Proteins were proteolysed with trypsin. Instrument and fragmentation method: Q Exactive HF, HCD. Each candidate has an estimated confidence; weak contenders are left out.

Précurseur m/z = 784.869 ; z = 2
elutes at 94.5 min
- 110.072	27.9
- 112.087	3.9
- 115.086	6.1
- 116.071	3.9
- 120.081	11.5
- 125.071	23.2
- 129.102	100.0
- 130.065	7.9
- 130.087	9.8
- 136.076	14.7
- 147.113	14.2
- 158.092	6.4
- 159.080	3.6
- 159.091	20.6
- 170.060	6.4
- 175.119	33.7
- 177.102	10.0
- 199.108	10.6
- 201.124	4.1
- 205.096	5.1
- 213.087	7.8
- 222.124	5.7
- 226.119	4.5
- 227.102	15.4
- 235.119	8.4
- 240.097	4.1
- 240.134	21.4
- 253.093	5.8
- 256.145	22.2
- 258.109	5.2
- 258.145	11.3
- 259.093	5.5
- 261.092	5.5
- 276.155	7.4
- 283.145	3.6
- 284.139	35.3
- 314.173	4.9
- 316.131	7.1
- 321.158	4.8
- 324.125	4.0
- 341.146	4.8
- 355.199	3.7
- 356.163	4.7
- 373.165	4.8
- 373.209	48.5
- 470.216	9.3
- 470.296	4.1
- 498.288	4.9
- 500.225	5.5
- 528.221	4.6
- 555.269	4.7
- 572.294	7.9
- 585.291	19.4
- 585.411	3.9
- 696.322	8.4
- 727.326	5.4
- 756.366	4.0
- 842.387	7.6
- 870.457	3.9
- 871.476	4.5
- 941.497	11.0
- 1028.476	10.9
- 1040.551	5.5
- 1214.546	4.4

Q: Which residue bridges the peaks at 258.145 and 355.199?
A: The two peaks differ by 97.054; this matches proline (P), residue mass 97.053.

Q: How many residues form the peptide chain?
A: 12 amino acid residues.

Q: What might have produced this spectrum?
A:
1) EKPWWEQPDPEK (90%)

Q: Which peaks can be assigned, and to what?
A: y1-H2O (129.102), y1-NH3 (130.087), y1 (147.113), imm(W) (159.091), b2-H2O (240.134), b2 (258.145), y2 (276.155), internal QPD (341.146), b3 (355.199), y3 (373.209), internal PWW (470.216), y5 (585.291), y6-NH3 (696.322), y7 (842.387), y8 (1028.476), y9 (1214.546)